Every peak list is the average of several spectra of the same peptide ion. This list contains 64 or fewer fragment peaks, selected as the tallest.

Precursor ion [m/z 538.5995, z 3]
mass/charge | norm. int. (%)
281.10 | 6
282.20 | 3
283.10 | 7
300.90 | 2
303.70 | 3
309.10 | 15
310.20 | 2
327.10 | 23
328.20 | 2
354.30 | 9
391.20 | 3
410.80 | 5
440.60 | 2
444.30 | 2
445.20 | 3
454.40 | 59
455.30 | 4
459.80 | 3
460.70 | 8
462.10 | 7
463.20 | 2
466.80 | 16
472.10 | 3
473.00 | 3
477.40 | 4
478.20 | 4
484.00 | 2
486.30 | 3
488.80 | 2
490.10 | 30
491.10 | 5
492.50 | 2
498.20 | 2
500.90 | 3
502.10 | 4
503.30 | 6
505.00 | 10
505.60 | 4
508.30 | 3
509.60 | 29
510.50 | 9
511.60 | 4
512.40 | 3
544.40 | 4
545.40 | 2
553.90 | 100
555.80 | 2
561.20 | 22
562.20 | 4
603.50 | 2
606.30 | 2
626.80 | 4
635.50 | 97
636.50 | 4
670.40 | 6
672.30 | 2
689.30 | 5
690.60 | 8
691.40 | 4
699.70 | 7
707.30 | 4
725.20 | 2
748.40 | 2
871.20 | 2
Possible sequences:
  ESQYAQSITSKPM(ox)K (99%)
Modifications: oxidation on M13
Theoretical neutral mass: 1612.7767 Da
Protein match: Probable 5-methyltetrahydropteroyltriglutamate--homocysteine methyltransferase (met26, Q9UT19)
Protein positions: 547-560
Fragment matches: 391.20 y3, 606.30 y5, 553.90 y10 2+, 635.50 y11 2+, 466.80 y12 3+, 508.30 b4, 505.00 b9 2+, 327.10 b3-H2O, 561.20 b5-H2O, 354.30 y6 2+ or b6 2+, 454.40 y8 2+ or b8 2+, 509.60 y9-H2O 2+ or y9-NH3 2+

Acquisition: The biological material was derived from Schizosaccharomyces pombe. Fragmentation technique: CID. Fragments were measured at unit resolution, so match them within 0.5 m/z.